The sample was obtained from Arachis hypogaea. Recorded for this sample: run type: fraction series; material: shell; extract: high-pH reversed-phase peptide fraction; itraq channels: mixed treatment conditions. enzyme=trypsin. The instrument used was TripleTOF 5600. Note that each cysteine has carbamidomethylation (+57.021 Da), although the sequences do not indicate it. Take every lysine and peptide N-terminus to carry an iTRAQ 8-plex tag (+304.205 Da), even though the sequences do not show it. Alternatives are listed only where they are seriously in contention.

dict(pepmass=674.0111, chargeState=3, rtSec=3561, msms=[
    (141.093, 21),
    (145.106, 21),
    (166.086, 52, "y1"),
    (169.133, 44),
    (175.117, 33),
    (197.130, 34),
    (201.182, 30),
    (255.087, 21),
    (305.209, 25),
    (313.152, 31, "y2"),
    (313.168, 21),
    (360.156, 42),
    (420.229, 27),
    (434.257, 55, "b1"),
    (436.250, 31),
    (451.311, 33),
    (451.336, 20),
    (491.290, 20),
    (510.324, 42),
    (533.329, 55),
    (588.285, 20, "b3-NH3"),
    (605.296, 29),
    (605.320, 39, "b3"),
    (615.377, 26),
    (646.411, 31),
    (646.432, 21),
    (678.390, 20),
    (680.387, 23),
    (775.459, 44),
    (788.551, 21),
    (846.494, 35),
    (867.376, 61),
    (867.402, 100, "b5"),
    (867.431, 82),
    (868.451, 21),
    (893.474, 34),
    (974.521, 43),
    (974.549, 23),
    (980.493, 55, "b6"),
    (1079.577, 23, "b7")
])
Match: EGNFDLVGNNFPVFF - secure, 99%
Molecular formula: C89[13C]7H134N21[15N]O26; Calculated monoisotopic mass: 2019.0045 Da; Error: +3.5 ppm; Observed mass: 2019.011 Da; Cleavage: one end was not made by the enzyme; Order taken from the database: G2-N3, F4-D5, G8-V13